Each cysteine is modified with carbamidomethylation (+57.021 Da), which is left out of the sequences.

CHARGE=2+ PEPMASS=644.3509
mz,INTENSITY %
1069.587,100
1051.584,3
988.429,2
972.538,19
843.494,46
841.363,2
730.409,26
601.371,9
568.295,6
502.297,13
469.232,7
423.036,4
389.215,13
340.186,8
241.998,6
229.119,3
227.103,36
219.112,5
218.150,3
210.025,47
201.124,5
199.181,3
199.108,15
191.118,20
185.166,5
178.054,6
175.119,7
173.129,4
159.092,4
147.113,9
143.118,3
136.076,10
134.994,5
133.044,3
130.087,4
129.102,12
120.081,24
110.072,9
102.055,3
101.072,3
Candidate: AFPEIEVLGNAK (secure, 99%)
PTMs: none
Formula: C59H94N14O18
Monoisotopic mass: 1286.6871 Da
Precursor error: +0.2 ppm
Matched intensity: 76%
Cleavages seen: 9 of 11
Organism: Acanthamoeba castellanii
Precursor neutral mass: 1286.687 Da
Residues the ladder does not order: A1-F2, G9-N10
Annotated peaks: 147.113 y1+ +K | 218.150 y2+ +A | 389.215 y4+ +GN | 502.297 y5+ +L | 601.371 y6+ +V | 730.409 y7+ +E | 843.494 y8+ +I | 972.538 y9+ +E | 1069.587 y10+ +P | 219.112 b2+ +AF | 129.102 y1-H2O+ | 130.087 y1-NH3+ | 201.124 y2-NH3+ | 1051.584 y10-H2O+ | 191.118 a2+ | 199.108 int PE-CO | 227.103 int PE | 229.119 int EV | 340.186 int PEI | 469.232 int PEIE | 568.295 int PEIEV | 102.055 Imm-E | 120.081 Imm-F

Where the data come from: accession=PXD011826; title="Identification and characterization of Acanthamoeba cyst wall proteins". Taxon: Acanthamoeba castellanii str. Neff. Sample details: strain: Neff; material: purified mature cyst walls. Proteins were digested with trypsin.